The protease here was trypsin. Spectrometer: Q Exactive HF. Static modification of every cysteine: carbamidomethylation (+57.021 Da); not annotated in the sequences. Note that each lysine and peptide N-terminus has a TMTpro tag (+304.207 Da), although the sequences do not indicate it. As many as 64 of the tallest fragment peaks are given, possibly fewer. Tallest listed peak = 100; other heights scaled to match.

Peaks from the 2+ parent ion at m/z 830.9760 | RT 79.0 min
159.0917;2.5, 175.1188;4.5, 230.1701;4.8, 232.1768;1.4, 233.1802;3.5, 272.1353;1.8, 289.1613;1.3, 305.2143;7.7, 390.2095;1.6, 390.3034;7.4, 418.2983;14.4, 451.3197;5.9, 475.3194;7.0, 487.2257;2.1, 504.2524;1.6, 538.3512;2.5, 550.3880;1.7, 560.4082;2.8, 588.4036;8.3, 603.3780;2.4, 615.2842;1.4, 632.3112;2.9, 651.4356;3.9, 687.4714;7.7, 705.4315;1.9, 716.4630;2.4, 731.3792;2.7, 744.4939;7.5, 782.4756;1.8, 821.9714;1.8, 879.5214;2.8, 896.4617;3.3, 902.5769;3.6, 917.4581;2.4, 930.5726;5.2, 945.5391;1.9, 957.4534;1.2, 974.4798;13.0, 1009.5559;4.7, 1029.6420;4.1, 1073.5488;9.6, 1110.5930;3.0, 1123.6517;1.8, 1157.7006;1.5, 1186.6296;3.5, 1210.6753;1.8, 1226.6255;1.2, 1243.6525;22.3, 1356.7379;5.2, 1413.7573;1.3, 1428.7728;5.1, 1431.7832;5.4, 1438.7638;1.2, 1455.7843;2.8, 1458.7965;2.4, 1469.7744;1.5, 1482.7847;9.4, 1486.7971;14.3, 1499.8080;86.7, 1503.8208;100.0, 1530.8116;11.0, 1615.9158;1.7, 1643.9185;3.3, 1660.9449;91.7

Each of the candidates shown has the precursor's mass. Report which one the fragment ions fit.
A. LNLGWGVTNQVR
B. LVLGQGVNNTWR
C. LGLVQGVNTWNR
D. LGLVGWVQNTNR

It's D: LGLVGWVQNTNR. For the b and y ions, the match counts are 4 for A, 5 for B, 10 for C and 19 for D.

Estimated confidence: confident, 99%
Interpreted peaks: 159.09 (immonium W); 175.12 (y1); 272.14 (y2-NH3); 289.16 (y2); 305.21 (tag ion); 390.21 (y3); 390.30 (a1); 418.30 (b1); 475.32 (b2); 487.23 (y4-NH3); 504.25 (y4); 560.41 (a3); 588.40 (b3); 615.28 (y5-NH3); 632.31 (y5); 687.47 (b4); 731.38 (y6); 744.49 (b5); 821.97 (p-H2O 2+); 902.58 (a6); 917.46 (y7); 930.57 (b6); 957.45 (y8-NH3); 974.48 (y8); 1029.64 (b7); 1073.55 (y9); 1157.70 (b8); 1186.63 (y10); 1226.63 (y11-NH3); 1243.65 (y11); 1660.94 (p)
Likely interfering peptide: IGQLYMISK (2+, m/z 831.00): 451.32 (y1); 538.35 (y2); 603.38 (b3); 651.44 (y3); 716.46 (b4); 782.48 (y4); 879.52 (b5); 945.54 (y5); 1123.65 (b7); 1210.68 (b8)